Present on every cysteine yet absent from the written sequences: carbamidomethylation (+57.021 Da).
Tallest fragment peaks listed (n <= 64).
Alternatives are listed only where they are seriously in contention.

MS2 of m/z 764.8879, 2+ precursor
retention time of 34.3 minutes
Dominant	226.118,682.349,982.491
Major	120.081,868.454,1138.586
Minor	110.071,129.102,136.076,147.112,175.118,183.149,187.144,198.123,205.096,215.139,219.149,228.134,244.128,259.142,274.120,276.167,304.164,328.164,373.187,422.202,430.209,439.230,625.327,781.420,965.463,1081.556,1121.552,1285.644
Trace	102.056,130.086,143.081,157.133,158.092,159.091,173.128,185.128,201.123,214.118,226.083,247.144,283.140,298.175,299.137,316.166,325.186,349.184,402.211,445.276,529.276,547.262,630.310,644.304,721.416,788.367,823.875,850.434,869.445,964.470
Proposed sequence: GSVFGVNSVGSVYTR - 0.99
Modified residues: none
Chemical formula: C67H105N19O22
Theoretical neutral mass: 1527.7682 Da
Backbone bonds with an ion: 11 of 14
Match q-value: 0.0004
Termini: one end was not made by the enzyme
What each peak is: 120.081 = Imm-F, 136.076 = Imm-Y, 158.092 = y1-NH3+, 175.118 = y1+, 205.096 = internal FG, 214.118 = internal VN, 219.149 = internal VF-CO, 226.118 = b3-H2O+, 244.128 = b3+, 247.144 = internal VF, 259.142 = y2-NH3+, 276.167 = y2+, 304.164 = internal VFG, 373.187 = b4-H2O+, 422.202 = y3-NH3+, 430.209 = b5-H2O+, 439.230 = y3+, 529.276 = b6-H2O+, 625.327 = y5+, 644.304 = b7-NH3+, 682.349 = y6+, 781.420 = y7+, 850.434 = y8-H2O+, 868.454 = y8+, 964.470 = y9-H2O+, 965.463 = y9-NH3+, 982.491 = y9+, 1081.556 = y10+, 1121.552 = y11-NH3+, 1138.586 = y11+, 1285.644 = y12+

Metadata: The sample originates from Salmo salar. Sample conditions: material: blood serum. The enzyme used for digestion was trypsin. Data were collected with HCD fragmentation on Q Exactive.